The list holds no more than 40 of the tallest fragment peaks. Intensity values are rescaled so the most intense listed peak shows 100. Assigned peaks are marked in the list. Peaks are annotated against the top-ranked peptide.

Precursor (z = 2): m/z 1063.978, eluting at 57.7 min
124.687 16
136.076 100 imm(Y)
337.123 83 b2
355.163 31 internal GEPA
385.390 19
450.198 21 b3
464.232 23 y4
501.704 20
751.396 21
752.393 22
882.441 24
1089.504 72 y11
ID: [Acetyl]-MYLLDSSGEPASSPADAMSR
Posterior probability: 0.60
Competing matches: other - 0.40

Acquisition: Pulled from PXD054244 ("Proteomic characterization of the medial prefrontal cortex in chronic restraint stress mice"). The sample analysed here came from Mus musculus. Experimental condition: material: medial prefrontal cortex. Proteins were proteolysed with trypsin. For these measurements the instrument was Orbitrap Fusion Lumos.